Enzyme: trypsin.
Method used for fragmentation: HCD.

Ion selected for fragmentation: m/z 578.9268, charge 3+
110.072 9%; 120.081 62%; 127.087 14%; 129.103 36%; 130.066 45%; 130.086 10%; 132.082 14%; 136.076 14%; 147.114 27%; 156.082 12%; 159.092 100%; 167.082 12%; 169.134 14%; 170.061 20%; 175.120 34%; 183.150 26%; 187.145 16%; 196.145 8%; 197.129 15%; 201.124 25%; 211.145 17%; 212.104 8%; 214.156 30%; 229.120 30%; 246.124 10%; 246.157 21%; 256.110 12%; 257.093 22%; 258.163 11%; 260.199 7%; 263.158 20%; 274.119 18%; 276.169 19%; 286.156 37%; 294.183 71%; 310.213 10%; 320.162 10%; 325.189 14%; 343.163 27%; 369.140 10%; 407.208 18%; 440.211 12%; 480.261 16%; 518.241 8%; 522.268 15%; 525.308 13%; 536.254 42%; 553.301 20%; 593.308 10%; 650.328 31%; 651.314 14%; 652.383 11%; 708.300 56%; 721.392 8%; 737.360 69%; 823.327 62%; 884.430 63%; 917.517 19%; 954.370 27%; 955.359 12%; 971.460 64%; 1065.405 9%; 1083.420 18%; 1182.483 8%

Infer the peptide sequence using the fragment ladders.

The precursor, m/z 578.9268 with charge state 3+, has neutral mass 1733.759 Da.

y series read C-terminus first; origin at water plus a proton (19.018):
y1 175.120: +156.102 = R
y2 276.169: +101.049 = T
y3 407.208: +131.039 = M
y4 536.254: +129.046 = E
y6 708.300: +172.046 = a gap (could be D + G, in either order)
y7 823.327: +115.027 = D
y8 954.370: +131.043 = M
y9 1083.420: +129.050 = E
y10 1182.483: +99.063 = V
What is left from the last y ion to MH+: 552.28 = an open gap

b ladder from the N-terminus, baseline proton = 1.007:
b2 229.120: +228.113 = a gap (could be D + L/I, or E + V, or M + P, in either order)
b3 343.163: +114.043 = N
b4 440.211: +97.048 = P
b5 553.301: +113.090 = L/I

The steps fix [gap 228.113]NPLVEMD[gap 172.046]EMTR, where a mass stands for residues that they leave open. Read L as L or I.

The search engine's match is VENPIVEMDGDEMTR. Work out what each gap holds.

228.113 = VE (calculated 228.111)
172.046 = GD (calculated 172.048)
The whole peptide comes to 1733.760 Da, against 1733.759 measured.

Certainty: 99%
Matched peaks:
mz,ion
175.120,y(1)
201.124,a(2)
229.120,b(2)
276.169,y(2)
310.213,internal PIV
325.189,internal NPI
343.163,b(3)
407.208,y(3)
440.211,b(4)
518.241,y(4)-H2O
525.308,a(5)
536.254,y(4)
553.301,b(5)
708.300,y(6)
823.327,y(7)
954.370,y(8)
1065.405,y(9)-H2O
1083.420,y(9)
1182.483,y(10)
Likely interfering peptide: WSFSGAFEAR, 2+, precursor 579.27. Ions: y(2) 246.157, b(2) 274.119, y(4) 522.268, y(5) 593.308, y(6) 650.328, y(7) 737.360, y(8) 884.430, y(9) 971.460